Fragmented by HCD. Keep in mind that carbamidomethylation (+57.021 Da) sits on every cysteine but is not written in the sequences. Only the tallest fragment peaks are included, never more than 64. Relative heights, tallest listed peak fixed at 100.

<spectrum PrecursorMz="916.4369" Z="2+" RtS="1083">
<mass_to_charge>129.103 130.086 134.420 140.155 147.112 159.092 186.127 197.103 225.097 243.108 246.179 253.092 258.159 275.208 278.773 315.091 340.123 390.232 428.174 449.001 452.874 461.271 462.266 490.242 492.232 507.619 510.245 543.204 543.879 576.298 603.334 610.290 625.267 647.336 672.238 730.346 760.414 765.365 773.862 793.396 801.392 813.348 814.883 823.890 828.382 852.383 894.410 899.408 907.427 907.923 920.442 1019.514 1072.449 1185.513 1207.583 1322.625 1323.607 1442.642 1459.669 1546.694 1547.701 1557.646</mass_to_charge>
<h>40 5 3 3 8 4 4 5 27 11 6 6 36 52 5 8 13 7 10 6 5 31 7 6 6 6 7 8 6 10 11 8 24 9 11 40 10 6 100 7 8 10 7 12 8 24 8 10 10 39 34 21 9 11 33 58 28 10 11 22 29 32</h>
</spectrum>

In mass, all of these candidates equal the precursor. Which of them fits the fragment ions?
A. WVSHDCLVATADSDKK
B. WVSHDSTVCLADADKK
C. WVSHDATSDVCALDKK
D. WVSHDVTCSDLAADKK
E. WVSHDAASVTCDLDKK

B

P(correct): 0.99
Identified fragments:
773.862 → y14^2+
1322.625 → y12
275.208 → y2
129.103 → y1-H2O
730.346 → y13^2+
907.923 → p-NH3^2+
258.159 → a2
920.442 → y8
1207.583 → y11
1557.646 → b14
461.271 → y4
1547.701 → y14 13C
225.097 → internal SH
625.267 → b5
1546.694 → y14
1019.514 → y9
340.123 → internal SHD
1459.669 → y13
1185.513 → b10
813.348 → b7
760.414 → y7
576.298 → y5
1442.642 → b13
907.427 → p-H2O^2+
647.336 → y6
1072.449 → b9
147.112 → y1
894.410 → b8-H2O
510.245 → b4
814.883 → y15-NH3^2+
390.232 → y3
492.232 → b4-H2O
253.092 → internal HD
197.103 → internal SH-CO
130.086 → y1-NH3
159.092 → immonium W